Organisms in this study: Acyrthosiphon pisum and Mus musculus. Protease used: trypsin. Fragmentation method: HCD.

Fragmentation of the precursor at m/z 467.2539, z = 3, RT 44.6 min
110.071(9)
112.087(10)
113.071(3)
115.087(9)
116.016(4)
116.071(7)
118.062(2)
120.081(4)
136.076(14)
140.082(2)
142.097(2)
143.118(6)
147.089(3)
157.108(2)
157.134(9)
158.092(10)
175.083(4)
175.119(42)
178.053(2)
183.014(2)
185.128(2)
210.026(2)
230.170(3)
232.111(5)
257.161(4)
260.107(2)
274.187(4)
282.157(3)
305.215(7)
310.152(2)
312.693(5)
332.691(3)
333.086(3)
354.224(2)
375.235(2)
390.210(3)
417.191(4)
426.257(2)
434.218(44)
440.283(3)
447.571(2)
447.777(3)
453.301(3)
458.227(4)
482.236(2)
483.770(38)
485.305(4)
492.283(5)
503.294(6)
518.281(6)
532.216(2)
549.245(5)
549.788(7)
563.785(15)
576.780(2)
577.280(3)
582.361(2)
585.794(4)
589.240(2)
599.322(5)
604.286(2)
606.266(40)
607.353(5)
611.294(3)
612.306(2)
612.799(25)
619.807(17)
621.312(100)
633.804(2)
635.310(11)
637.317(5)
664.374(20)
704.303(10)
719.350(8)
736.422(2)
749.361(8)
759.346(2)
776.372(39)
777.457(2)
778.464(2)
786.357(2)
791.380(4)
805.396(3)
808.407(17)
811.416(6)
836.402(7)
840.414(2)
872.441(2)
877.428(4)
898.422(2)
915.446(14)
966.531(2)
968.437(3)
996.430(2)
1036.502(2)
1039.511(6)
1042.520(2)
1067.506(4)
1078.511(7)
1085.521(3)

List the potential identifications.
1. [+304.2071]-YRGIGDC[+57.0215]VR (confidence 99%)

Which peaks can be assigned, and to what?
{"y3": 434.218, "y1": 175.119, "y5": 606.266, "y7": 776.372, "b6^2+": 483.770, "b3-NH3": 664.374, "b7^2+": 563.785, "immonium Y": 136.076, "y8-NH3": 915.446, "y1-NH3": 158.092, "immonium R-NH3": 112.087, "y6": 719.350, "cleaved tag": 305.215, "y4": 549.245, "b2-NH3": 607.353, "internal C[+57.0215]V-CO": 232.111, "b2^2+": 312.693, "y2": 274.187, "y2-NH3": 257.161, "y8-NH3^2+": 458.227, "y3-NH3": 417.191, "b3-NH3^2+": 332.691, "internal GDC[+57.0215]": 333.086, "a1": 440.283, "b5^2+": 426.257, "y1-H2O": 157.108, "y5-NH3": 589.240, "internal C[+57.0215]V": 260.107, "y7-NH3": 759.346, "y4-NH3": 532.216, "b6": 966.531, "b4-NH3": 777.457}

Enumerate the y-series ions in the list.
y1, y2, y3, y4, y5, y6 and y7.

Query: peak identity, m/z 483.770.
m/z 483.770 is due to b6^2+, that is, the first 6 residues (YRGIGD), charge 2+.

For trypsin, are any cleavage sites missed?
1 (after R2).

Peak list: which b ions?
b2, b5, b6 and b7.